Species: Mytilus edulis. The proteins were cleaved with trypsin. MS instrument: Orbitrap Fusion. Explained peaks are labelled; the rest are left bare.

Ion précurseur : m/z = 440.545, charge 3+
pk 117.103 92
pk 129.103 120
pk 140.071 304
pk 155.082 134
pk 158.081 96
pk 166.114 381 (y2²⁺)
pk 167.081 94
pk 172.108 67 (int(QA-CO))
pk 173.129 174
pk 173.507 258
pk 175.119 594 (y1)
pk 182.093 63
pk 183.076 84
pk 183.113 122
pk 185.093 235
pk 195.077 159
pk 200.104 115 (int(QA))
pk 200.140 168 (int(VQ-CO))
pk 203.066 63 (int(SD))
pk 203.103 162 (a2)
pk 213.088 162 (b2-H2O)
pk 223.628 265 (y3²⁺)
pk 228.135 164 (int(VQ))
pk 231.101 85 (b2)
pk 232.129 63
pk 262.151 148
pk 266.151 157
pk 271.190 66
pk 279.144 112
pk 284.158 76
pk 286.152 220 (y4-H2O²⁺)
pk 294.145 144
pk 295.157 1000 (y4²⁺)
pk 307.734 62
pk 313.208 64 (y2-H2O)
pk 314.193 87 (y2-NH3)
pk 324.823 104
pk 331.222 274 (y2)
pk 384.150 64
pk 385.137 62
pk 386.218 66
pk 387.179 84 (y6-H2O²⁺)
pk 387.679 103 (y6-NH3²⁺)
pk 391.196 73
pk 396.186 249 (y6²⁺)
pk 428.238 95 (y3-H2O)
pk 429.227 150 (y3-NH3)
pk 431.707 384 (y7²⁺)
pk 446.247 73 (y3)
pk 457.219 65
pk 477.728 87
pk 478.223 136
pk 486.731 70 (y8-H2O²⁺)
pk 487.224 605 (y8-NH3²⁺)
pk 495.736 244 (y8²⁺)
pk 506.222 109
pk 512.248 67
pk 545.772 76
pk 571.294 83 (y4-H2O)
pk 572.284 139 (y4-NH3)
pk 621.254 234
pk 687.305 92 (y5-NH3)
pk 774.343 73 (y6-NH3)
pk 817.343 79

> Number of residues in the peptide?
11 residues.

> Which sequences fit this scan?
{"ETVQASDE[Methyl]DRR": "85%"}

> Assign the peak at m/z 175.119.
m/z 175.119 is y1: the last residue (R), charge 1+.

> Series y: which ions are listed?
y1, y2, y3, y4, y6, y7 and y8.